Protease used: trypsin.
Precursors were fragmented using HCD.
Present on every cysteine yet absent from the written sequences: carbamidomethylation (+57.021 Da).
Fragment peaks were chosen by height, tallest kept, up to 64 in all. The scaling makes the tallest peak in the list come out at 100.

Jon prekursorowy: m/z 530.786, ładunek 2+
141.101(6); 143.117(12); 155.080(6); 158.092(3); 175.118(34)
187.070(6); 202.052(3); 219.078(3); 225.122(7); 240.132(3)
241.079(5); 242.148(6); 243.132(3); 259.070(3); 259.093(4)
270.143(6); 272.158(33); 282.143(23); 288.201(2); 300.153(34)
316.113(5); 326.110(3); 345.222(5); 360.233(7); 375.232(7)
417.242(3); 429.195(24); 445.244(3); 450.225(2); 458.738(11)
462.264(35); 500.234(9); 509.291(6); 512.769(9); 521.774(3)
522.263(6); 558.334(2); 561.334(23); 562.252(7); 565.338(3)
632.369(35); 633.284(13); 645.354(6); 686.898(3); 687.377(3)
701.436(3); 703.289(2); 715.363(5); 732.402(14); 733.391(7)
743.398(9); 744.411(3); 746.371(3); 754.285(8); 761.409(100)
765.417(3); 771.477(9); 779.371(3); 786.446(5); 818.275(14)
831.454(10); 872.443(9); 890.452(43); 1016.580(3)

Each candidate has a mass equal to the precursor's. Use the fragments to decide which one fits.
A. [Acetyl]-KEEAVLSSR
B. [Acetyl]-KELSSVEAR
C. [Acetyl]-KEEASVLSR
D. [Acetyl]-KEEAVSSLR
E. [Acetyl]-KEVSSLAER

Choice D, [Acetyl]-KEEAVSSLR. b and y ions matched: 9 for A, 4 for B, 9 for C, 11 for D and 4 for E.

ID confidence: confident
Peak assignments:
y7 761.409
y8 890.452
y6 632.369
y4 462.264
b2 300.153
y1 175.118
a2 272.158
b3 429.195
b2-H2O 282.143
y5 561.334
a1 143.117
y8-H2O 872.443
b4 500.234
y7-H2O 743.398
y3 375.232
prec-NH3(2+) 522.263
prec-H2O(2+) 521.774
y1-NH3 158.092
y2 288.201